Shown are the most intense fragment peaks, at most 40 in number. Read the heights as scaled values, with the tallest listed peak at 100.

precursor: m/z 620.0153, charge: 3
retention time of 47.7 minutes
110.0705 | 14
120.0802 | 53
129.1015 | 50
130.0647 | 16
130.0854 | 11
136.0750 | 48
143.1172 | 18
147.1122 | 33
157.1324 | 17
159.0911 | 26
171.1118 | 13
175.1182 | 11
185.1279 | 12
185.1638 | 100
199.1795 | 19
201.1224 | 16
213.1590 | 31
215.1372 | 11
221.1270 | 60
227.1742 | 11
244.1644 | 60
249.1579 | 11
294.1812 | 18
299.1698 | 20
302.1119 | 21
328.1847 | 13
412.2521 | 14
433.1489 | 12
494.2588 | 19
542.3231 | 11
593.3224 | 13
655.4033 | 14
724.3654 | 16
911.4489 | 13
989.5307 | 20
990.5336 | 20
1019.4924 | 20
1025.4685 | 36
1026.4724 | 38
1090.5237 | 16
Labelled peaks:
244.16  y2
129.10  y1-H2O
136.08  imm. Y
147.11  y1
159.09  imm. W
1019.49  b8
299.17  LNA internal
1090.52  b9
412.25  ALLN internal
655.40  y6
249.16  a2
130.09  y1-NH3
542.32  y5
Likeliest peptide: LYRPWSSEALLNAIPK
Posterior probability: 90%
Modified residues: none | Chemical formula: C87H136N22O23 | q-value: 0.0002 | Precursor neutral mass: 1857.024 Da
Further peaks fit a co-eluting peptide: IVDWMVAEFK (2+), giving b2 213.16, y2 294.18, b3 328.18, y4 494.26, y5 593.32, y6 724.37, y8 1025.47

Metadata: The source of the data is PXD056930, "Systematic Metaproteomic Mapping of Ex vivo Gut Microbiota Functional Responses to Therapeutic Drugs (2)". The sample: organism: human gut metagenome; material: feces (ex vivo cultured gut microbiota). Digestion of the proteins employed trypsin. The instrument was Orbitrap Exploris 480, and the fragmentation method was HCD.